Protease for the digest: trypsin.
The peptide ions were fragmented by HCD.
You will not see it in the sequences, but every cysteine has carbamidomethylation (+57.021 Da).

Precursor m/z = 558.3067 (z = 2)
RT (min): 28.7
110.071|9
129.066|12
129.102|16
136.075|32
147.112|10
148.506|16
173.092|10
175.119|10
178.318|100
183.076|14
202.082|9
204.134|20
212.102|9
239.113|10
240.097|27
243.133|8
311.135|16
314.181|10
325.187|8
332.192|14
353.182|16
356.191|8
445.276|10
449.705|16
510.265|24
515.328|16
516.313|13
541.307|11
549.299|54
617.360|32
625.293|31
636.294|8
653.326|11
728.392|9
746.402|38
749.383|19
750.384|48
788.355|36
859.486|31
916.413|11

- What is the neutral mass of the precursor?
  1114.599 Da, i.e. (m/z − 1.00728) × 2.

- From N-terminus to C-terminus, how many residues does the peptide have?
  10 residues.

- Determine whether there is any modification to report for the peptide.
  Nope.

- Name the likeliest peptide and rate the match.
  QQIETALQGK, confident, 99%

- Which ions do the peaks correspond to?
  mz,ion
549.30,parent-H2O++
746.40,y7+
617.36,y6+
859.49,y8+
240.10,b2-NH3+
204.13,y2+
129.10,y1-H2O+
353.18,b3-NH3+
332.19,y3+
516.31,y5+
653.33,b6-H2O+
445.28,y4+
314.18,y3-H2O+
147.11,y1+
239.11,b2-H2O+
728.39,y7-H2O+